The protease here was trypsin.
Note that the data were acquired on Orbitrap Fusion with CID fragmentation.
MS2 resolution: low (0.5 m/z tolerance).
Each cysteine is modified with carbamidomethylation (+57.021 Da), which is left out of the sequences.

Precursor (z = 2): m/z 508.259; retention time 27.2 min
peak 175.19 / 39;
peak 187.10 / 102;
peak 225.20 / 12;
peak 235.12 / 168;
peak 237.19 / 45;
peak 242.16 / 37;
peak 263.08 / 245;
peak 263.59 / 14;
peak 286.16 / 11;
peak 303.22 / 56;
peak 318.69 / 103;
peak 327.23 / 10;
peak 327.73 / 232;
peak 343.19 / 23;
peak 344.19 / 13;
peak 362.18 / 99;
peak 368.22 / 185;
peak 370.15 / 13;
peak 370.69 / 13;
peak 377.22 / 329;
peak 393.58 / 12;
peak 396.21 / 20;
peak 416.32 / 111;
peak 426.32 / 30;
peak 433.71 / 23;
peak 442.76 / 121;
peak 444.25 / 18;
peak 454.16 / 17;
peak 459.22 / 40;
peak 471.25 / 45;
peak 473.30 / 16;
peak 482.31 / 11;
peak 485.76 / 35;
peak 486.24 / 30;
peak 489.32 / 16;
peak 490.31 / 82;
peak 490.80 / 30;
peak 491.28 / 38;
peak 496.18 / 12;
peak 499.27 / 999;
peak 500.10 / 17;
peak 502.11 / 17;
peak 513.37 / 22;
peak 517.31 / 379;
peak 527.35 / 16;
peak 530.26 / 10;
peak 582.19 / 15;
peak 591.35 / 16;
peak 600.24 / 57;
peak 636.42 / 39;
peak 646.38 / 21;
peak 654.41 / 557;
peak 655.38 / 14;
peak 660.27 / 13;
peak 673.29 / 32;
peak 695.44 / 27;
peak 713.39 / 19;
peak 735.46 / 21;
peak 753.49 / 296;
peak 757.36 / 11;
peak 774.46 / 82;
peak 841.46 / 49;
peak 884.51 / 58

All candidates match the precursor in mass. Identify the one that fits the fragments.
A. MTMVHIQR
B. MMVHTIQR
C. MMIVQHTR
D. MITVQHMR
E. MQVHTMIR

Option: B; peptide: MMVHTIQR. Matched b and y ions: 8 for A, 16 for B, 8 for C, 5 for D and 5 for E.

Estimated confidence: firm
Matched peaks:
- y1, 175.19
- a2, 235.12
- b2, 263.08
- y2, 303.22
- y5-H2O++, 318.69
- y5++, 327.73
- b3, 362.18
- y6-H2O++, 368.22
- y6++, 377.22
- y3, 416.32
- y7++, 442.76
- a4, 471.25
- y4, 517.31
- b5, 600.24
- y5-H2O, 636.42
- y5, 654.41
- y5 isotope, 655.38
- b6-H2O, 695.44
- y6-H2O, 735.46
- y6, 753.49
- b7, 841.46
- y7, 884.51